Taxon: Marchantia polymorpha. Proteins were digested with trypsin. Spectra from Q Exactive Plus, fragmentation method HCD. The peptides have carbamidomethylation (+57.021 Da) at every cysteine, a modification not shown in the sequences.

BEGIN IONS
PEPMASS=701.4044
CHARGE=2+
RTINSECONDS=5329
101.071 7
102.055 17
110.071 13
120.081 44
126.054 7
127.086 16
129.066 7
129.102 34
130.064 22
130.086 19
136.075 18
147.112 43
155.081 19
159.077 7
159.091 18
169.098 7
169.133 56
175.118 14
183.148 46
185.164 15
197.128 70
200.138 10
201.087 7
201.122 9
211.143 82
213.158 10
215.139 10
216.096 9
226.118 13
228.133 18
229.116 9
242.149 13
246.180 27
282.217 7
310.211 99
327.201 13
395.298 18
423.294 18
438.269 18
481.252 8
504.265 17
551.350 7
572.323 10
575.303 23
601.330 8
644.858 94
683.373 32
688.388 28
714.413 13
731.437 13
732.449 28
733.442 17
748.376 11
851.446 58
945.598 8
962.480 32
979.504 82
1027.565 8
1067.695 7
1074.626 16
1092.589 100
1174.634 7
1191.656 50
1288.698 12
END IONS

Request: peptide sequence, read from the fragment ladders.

Precursor m/z 701.4044, charge 2+, neutral mass 1400.794 Da.

In the y series, reading runs from the C-terminus and begins at water plus a proton (19.018):
y1 147.112: +128.094 = K
y2 246.180: +99.068 = V
y4 504.265: +258.085 = maybe E + E
y5 575.303: +71.038 = A
y6 688.388: +113.085 = L/I
y7 851.446: +163.058 = Y
y8 979.504: +128.058 = Q
y9 1092.589: +113.085 = L/I
y10 1191.656: +99.067 = V
y11 1288.698: +97.042 = P
Mass difference, last y ion to MH+: 113.10 = L/I

b series, N-terminal end first, starting from the mass of a proton (1.007):
b2 211.143: +210.136 = a gap (could be L/I + P, in either order)
b3 310.211: +99.068 = V
b4 423.294: +113.083 = L/I
b5 551.350: +128.056 = Q
b6 714.413: +163.063 = Y

Together the steps give LPVLQYLA<gap 258.085>VK, with each open stretch written as its mass. Leu and Ile weigh the same, so both are written L.

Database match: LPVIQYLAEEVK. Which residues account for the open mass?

Gap 258.085 -> EE (258.085)
Peptide mass: 1400.792 Da (calculated).

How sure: firm
Fragment annotation: {"101.07": "imm Q", "102.06": "imm E", "129.10": "y1-18", "130.09": "y1-17", "136.08": "imm Y", "147.11": "y1", "169.13": "int. PV-28", "183.15": "a2", "185.16": "int. VI-28", "197.13": "int. PV", "201.09": "int. AE", "201.12": "int. EV-28", "211.14": "b2", "213.16": "int. VI", "229.12": "int. EV", "242.15": "int. IQ", "246.18": "y2", "282.22": "a3", "310.21": "b3", "395.30": "a4", "423.29": "b4", "438.27": "int. PVIQ", "481.25": "y8-18(2+)", "504.27": "y4", "551.35": "b5", "575.30": "y5", "601.33": "int. PVIQY", "644.86": "y11(2+)", "688.39": "y6", "714.41": "b6", "851.45": "y7", "962.48": "y8-17", "979.50": "y8", "1092.59": "y9", "1174.63": "y10-17", "1191.66": "y10", "1288.70": "y11"}